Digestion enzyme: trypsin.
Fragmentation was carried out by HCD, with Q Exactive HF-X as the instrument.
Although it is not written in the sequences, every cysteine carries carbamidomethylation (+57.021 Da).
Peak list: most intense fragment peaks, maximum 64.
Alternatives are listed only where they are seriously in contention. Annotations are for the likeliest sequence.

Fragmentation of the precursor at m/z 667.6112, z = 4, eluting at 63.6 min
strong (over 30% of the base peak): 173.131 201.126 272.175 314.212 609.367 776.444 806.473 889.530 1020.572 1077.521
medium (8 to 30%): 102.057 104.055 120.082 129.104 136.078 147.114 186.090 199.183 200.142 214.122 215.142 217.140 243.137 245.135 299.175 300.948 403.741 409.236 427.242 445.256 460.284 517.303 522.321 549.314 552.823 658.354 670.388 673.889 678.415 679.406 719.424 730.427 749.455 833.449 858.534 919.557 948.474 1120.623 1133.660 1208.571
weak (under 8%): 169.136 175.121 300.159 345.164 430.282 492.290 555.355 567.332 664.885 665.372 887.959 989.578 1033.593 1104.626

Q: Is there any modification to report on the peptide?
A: No.

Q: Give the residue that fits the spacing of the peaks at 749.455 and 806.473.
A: The difference is 57.018, which corresponds to glycine (G), residue mass 57.021.

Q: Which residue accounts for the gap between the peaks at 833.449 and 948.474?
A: The residue matching the gap of 115.025 is aspartate (D), residue mass 115.027.

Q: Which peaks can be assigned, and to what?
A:
175.121	y1
272.175	y2
409.236	y3
522.321	y4
678.415	y6
749.455	y7
806.473	y8
403.741	y8++
919.557	y9
460.284	y9++
1033.593	y10
517.303	y10++
1104.626	y11
552.823	y11++
609.367	y12++
673.889	y13++
730.427	y14++
555.355	b5
670.388	b6
833.449	b7
948.474	b8
1077.521	b9
1208.571	b10
664.885	y13-H2O++
665.372	y13-NH3++
186.090	internal-GAG
299.175	internal-LAN
102.057	imm. E
104.055	imm. M
136.078	imm. Y

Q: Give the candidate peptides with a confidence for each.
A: KLAEIDYDEMLELANLGAGVLHPR
ID confidence: very high, 99%
Also possible: none
Likely co-fragmented peptide: SILMLGGIGTMLK (2+), giving y1 147.114, b2 201.126, b3 314.212, b4 445.256, y4 492.290, y5 549.314, y7 719.424, y8 776.444, y9 889.530, y10 1020.572, y11 1133.660